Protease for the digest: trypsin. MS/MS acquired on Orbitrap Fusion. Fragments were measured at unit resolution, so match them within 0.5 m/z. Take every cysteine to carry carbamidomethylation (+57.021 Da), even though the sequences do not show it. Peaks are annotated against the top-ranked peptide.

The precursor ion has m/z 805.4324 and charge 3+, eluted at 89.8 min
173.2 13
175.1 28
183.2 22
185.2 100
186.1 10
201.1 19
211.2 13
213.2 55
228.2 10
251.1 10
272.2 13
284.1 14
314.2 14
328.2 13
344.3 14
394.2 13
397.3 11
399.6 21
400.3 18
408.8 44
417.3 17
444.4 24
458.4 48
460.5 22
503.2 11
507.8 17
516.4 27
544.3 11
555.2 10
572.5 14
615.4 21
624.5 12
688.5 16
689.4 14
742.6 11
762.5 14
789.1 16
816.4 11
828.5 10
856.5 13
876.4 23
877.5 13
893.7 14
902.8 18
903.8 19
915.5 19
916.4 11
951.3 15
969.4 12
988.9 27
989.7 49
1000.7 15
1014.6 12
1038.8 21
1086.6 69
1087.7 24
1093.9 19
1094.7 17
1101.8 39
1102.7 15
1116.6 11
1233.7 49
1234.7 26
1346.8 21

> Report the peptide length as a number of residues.
Residue count: 21.

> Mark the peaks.
175.1 = y1; 185.2 = a2; 213.2 = b2; 272.2 = y2-NH3; 314.2 = b3; 397.3 = b4-H2O; 417.3 = y3; 516.4 = y4; 615.4 = y5; 742.6 = y12++; 762.5 = y6; 876.4 = y7; 877.5 = y7 isotope; 893.7 = y15++; 951.3 = y16++; 989.7 = y8; 1000.7 = y17++; 1086.6 = y9; 1087.7 = y9 isotope; 1101.8 = y19++; 1233.7 = y10; 1234.7 = y10 isotope; 1346.8 = y11

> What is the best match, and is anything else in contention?
IVTTVDNTSHIFPINFVVQNR (prob. 0.99)

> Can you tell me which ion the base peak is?
Identity of m/z 185.2: a2 - the first 2 residues (IV), charge 1+, minus CO.

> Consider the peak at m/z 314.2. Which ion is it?
At m/z 314.2: b3, corresponding to the first 3 residues (IVT), charge 1+.

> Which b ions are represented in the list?
b2 and b3.